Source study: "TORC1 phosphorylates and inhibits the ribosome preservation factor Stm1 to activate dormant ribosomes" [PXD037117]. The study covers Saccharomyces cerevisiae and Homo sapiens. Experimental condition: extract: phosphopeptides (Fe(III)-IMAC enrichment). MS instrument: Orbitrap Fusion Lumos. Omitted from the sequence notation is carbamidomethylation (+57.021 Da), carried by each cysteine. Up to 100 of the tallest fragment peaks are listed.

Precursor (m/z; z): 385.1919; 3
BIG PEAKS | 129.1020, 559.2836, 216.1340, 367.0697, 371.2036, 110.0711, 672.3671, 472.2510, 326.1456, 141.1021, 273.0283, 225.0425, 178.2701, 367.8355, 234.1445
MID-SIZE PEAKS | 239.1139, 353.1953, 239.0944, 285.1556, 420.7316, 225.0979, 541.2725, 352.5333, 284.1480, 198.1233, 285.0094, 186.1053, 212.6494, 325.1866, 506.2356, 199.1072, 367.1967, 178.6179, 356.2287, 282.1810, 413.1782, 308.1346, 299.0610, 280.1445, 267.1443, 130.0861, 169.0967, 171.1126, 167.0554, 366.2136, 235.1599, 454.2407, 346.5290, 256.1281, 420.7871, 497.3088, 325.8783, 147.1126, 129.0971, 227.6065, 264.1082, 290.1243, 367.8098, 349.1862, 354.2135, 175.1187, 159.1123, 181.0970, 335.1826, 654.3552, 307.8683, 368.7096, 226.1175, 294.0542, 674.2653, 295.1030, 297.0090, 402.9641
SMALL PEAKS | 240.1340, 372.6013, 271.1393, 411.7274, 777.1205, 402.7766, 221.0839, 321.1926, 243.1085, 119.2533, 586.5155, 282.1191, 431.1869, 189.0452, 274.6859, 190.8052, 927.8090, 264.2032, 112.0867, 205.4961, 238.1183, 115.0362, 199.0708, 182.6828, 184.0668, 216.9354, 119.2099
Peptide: SKS(ph)VLSTHSK
P(correct): 90%
Competing matches: S(ph)KSVLSTHSK (prob. 10%)
PTMs: phosphorylation on S3; Molecular formula: C45H81N14O19P; Precursor error: -0.1 ppm; Neutral mass: 1152.554 Da; Residues whose order the peaks leave open: S1-K2, S3-V4
Explained peaks (best match): {"129.1020": "y1-18", "559.2836": "y5", "216.1340": "b2", "371.2036": "y3", "110.0711": "imm. H", "672.3671": "y6", "472.2510": "y4", "326.1456": "internal STH", "234.1445": "y2", "353.1953": "y3-18", "285.1556": "b3-98", "420.7316": "y8-98(2+)", "541.2725": "y5-18", "352.5333": "p-98(3+)", "198.1233": "b2-18", "186.1053": "y3(2+)", "199.1072": "b2-17", "413.1782": "internal STHS", "308.1346": "internal STH-18", "280.1445": "y5(2+)", "130.0861": "y1-17", "454.2407": "y4-18", "497.3088": "b5-98", "147.1126": "y1", "654.3552": "y6-18", "271.1393": "y5-18(2+)", "411.7274": "b8-98(2+)"}